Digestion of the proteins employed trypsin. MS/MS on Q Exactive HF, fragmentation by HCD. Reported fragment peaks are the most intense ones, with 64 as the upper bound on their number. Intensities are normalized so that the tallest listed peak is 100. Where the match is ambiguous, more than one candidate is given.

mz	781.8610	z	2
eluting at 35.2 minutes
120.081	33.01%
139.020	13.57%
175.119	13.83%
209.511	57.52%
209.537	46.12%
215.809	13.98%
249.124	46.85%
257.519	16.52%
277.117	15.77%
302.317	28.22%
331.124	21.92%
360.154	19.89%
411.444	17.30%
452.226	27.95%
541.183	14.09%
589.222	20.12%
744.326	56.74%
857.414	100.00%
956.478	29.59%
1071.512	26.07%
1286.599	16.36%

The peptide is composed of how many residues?
12 residues in total.

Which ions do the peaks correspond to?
[(175.119, "y1+ +R"), (452.226, "y3+ +NY"), (744.326, "y5+ +YE"), (857.414, "y6+ +L"), (956.478, "y7+ +V"), (1071.512, "y8+ +D"), (1286.599, "y10+ +TN"), (277.117, "b2+ +EF"), (360.154, "b3-H2O+"), (589.222, "b5-H2O+"), (249.124, "a2+"), (331.124, "internal TND"), (120.081, "immonium F")]

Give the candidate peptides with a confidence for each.
EFTNDVLYENYR
Certainty: confident, 99%

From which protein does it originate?
Septin-type G domain-containing protein (G6F51_010483, A0A9P7C5F9, Rhizopus oryzae), residues 294 to 305 (not unique: other genes encoding it, 1).